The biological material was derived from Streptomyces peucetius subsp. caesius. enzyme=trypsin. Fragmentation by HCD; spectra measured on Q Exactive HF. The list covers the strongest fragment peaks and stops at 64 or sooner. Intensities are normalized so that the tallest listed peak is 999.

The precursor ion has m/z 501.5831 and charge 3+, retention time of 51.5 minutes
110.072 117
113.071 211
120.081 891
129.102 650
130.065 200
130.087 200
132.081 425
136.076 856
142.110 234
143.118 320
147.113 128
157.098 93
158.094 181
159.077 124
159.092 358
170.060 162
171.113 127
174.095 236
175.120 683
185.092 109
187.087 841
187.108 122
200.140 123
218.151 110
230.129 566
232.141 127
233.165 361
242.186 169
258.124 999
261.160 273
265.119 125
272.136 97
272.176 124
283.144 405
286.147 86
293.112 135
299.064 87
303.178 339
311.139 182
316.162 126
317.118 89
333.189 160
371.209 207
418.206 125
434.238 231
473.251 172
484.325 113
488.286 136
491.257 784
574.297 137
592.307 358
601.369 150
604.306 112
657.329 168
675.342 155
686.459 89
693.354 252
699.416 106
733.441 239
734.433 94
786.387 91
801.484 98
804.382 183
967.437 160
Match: AWIFYETTGTTGR, 0.99
Modified residues: none
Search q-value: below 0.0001
Measured neutral mass: 1501.727 Da
Residues the ladder does not order: A1-W2, F4-E6
Interpreted peaks: y(1) (175.120), y(2) (232.141), y(3) (333.189), y(4) (434.238), y(5) (491.257), y(6) (592.307), y(7) (693.354), b(2) (258.124), b(3) (371.209), y(1)-NH3 (158.094), y(3)-NH3 (316.162), y(5)-H2O (473.251), y(6)-H2O (574.297), y(7)-H2O (675.342), y(8)-H2O (804.382), a(2) (230.129), int. TG (159.077), int. IF-CO (233.165), int. IF (261.160), int. YE-CO (265.119), int. FY-CO (283.144), int. YE (293.112), int. FY (311.139), imm(F) (120.081), imm(Y) (136.076), imm(W) (159.092)